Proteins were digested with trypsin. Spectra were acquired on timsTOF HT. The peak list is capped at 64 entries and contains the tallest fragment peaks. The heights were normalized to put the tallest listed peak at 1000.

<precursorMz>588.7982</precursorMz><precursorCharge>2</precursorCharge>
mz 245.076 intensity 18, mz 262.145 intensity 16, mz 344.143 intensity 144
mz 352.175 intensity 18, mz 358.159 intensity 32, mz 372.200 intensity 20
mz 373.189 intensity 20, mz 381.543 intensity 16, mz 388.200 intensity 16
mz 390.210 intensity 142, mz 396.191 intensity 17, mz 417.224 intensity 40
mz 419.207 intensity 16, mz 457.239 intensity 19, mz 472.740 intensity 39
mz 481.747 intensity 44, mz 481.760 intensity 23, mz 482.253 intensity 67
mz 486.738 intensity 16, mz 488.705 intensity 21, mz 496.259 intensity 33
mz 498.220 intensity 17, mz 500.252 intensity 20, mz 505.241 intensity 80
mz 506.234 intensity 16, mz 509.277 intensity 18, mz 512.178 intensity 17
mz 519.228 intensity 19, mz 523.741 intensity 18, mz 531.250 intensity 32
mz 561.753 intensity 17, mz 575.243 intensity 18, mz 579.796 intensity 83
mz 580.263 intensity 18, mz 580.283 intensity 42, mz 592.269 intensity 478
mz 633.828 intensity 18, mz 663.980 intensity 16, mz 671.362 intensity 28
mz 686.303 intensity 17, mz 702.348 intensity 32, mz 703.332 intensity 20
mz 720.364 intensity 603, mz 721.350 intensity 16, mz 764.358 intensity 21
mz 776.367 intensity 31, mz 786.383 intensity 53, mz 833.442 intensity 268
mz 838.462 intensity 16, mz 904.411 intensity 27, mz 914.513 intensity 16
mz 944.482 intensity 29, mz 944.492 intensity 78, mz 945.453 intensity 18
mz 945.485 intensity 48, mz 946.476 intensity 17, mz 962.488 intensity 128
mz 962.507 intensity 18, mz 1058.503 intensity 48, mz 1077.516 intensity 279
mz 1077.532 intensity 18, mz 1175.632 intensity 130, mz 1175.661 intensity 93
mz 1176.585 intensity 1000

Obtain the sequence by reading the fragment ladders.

Neutral mass 1175.582 Da (precursor m/z 588.7982, 2+).

The y series is read from the C-terminus and starts from water plus a proton (19.018):
y ion 390.210: +371.192 = a gap, not read here
y ion 505.241: +115.031 = D
y ion 592.269: +87.028 = S
y ion 720.364: +128.095 = K
y ion 833.442: +113.078 = L/I
y ion 962.488: +129.046 = possibly E
y ion 1077.516: +115.028 = D
The whole peptide (MH+) lies 99.07 above the last y ion, matching V

Partial sequence: VD<gap 129.046>LKSD<gap 371.192>. Read L as L or I.

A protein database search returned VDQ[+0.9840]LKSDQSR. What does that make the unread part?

Q[+0.9840] weighs 129.043, for the gap of 129.046.
QSR weighs 371.192, for the gap of 371.192.
Its calculated mass is 1175.578 Da, and the precursor gives 1175.582.

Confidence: 0.99
Peaks accounted for:
m/z 390.21: y3
m/z 505.24: y4
m/z 592.27: y5
m/z 720.36: y6
m/z 833.44: y7
m/z 417.22: y7^2+
m/z 962.49: y8
m/z 481.75: y8^2+
m/z 1077.52: y9
m/z 344.14: b3
m/z 372.20: y3-H2O
m/z 373.19: y3-NH3
m/z 575.24: y5-NH3
m/z 702.35: y6-H2O
m/z 703.33: y6-NH3
m/z 352.18: y6-NH3^2+
m/z 944.48: y8-H2O
m/z 945.45: y8-NH3
m/z 472.74: y8-H2O^2+
m/z 579.80: parent-H2O^2+
m/z 580.28: parent-NH3^2+
m/z 1176.59: parent
m/z 245.08: int DQ[+0.9840]
m/z 358.16: int DQ[+0.9840]L